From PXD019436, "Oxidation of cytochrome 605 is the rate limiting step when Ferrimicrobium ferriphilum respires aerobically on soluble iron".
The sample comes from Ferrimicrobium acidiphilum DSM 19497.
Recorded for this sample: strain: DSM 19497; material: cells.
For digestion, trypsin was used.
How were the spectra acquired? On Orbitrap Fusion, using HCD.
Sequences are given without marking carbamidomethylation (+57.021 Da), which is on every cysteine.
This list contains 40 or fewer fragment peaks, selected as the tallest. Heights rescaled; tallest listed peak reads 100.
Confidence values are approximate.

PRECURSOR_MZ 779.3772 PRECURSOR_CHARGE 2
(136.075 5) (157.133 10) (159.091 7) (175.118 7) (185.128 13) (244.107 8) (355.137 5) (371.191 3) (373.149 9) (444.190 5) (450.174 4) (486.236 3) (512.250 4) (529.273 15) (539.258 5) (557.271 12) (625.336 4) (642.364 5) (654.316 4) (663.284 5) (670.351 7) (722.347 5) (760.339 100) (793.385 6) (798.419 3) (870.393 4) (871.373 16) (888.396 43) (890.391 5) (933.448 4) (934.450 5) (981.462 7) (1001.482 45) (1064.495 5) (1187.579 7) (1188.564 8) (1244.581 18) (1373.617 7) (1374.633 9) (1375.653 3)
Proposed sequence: ALEGWLQPNVCDR [99%]
Theoretical neutral mass: 1556.7406 Da | Error: -0.5 ppm | Bonds covered: 9 of 12 | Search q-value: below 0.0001 | Protein's organism: Ferrimicrobium acidiphilum | Neutral mass: 1556.740 Da
Matched peaks: 760.34 -> y6; 1001.48 -> y8; 888.40 -> y7; 1244.58 -> y10; 871.37 -> y7-NH3; 529.27 -> a5; 185.13 -> b2; 557.27 -> b5; 157.13 -> a2; 373.15 -> int EGW; 244.11 -> int GW; 1373.62 -> y11; 175.12 -> y1; 159.09 -> imm. W; 670.35 -> b6; 355.14 -> int EGW-H2O; 642.36 -> a6; 663.28 -> y5; 539.26 -> b5-H2O; 870.39 -> y7-H2O; 450.17 -> y3; 371.19 -> b4; 486.24 -> int LEGW; 798.42 -> b7